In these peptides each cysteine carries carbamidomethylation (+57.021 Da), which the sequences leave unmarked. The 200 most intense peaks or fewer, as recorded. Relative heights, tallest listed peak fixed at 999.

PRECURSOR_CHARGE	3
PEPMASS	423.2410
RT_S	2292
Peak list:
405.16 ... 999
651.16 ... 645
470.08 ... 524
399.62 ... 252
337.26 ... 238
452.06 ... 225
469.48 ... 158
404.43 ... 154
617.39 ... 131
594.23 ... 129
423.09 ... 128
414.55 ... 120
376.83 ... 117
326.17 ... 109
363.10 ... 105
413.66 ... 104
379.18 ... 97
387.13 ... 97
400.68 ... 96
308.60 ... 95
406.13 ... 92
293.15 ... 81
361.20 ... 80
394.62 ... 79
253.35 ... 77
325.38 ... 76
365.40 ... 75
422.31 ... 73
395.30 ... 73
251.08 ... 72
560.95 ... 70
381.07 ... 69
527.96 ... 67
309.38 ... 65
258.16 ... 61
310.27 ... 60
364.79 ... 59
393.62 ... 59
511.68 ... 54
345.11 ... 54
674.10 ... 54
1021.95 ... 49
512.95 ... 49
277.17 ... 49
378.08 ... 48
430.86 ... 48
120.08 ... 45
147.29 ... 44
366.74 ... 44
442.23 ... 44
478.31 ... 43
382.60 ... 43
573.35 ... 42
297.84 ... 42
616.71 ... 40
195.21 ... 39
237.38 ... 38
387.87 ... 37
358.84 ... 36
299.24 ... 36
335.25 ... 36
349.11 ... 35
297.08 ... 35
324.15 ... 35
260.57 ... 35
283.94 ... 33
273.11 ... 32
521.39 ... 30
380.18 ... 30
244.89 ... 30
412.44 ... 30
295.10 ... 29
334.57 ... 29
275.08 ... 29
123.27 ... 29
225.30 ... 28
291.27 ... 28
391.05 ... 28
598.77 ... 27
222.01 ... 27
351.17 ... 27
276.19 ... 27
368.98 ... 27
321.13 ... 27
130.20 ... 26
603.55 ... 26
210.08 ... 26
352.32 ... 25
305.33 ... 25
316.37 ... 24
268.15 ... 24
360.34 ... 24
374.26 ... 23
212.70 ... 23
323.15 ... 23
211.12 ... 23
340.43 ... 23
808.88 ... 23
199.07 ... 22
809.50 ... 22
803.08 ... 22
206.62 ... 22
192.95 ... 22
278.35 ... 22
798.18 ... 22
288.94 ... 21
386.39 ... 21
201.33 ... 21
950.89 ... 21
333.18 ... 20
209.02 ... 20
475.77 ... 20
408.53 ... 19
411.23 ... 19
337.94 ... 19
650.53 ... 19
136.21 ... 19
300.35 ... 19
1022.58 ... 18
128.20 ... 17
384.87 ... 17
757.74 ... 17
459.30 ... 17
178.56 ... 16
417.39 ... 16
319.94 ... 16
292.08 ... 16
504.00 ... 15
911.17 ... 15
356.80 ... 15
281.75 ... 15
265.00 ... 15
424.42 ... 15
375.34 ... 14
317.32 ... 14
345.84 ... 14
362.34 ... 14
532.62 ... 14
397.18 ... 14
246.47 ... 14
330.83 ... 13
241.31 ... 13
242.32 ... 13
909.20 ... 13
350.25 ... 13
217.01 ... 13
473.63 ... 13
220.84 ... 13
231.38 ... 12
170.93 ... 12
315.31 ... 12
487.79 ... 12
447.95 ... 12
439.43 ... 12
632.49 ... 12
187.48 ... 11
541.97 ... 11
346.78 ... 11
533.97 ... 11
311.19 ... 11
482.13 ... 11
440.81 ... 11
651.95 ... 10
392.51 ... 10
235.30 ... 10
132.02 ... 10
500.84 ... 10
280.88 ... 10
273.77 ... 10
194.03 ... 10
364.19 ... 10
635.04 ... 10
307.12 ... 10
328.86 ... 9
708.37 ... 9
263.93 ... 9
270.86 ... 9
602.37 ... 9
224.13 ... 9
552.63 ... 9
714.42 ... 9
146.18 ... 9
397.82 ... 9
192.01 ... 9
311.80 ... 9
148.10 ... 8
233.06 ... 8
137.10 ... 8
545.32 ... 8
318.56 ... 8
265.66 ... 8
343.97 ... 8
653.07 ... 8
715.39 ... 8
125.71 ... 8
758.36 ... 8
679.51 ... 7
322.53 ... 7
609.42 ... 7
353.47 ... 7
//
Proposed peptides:
1. VLGSIFGYNAVK (high, 99%)
Elemental formula: C60H94N14O16
Theoretical neutral mass: 1266.6972 Da
Precursor error: +3.1 ppm
Cleavages seen: 3 of 11
Source protein: ATP-dependent 6-phosphofructokinase (pfkA, A0A2T5ILH8)
Position in protein: 262-273
Taxon: Trichococcus patagoniensis
Precursor neutral mass: 1266.701 Da
Order not fixed by the main ion series: V1-I5, Y8-K12
What each peak is:
* 326.17 = y6++
* 399.62 = y7++
* 452.06 = b5-H2O
* 470.08 = b5
* 594.23 = y5
* 617.39 = b6
* 651.16 = y6

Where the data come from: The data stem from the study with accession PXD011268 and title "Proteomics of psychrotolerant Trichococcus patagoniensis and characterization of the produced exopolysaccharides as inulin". Sample organism: Trichococcus patagoniensis. Conditions of this sample: strain: DSM 18806T; material: cells; treatment: growth at 30 °C; extract: French press lysate, in-gel tryptic digest; fraction: gel slice c. Enzymatic digestion was performed using trypsin. Instrument: LTQ Orbitrap (fragmentation by CID). The fragment scans are low resolution (about ±0.5 m/z).